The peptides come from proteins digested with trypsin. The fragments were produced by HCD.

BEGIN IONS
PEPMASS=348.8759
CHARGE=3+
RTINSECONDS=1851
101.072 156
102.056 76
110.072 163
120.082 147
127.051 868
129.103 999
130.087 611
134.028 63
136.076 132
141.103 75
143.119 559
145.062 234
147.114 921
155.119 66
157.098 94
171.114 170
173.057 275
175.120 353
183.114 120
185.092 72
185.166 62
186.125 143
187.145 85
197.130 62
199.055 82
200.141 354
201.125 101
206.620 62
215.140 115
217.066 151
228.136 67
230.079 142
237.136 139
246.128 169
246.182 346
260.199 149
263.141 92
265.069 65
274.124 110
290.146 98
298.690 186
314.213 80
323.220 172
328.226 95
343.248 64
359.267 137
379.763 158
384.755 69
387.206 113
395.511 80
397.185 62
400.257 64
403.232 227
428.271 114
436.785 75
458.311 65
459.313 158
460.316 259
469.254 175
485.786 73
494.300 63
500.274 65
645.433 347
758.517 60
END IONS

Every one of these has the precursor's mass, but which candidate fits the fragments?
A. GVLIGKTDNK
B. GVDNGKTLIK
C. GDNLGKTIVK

Answer C: GDNLGKTIVK.

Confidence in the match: 99%
Peak identities: 147.114 is y1 | 246.182 is y2 | 359.267 is y3 | 460.316 is y4 | 645.433 is y6 | 323.220 is y6²⁺ | 758.517 is y7 | 379.763 is y7²⁺ | 436.785 is y8²⁺ | 494.300 is y9²⁺ | 173.057 is b2 | 129.103 is y1-H2O | 130.087 is y1-NH3 | 314.213 is y6-H2O²⁺ | 428.271 is y8-NH3²⁺ | 485.786 is y9-NH3²⁺ | 145.062 is a2 | 400.257 is int. LGKT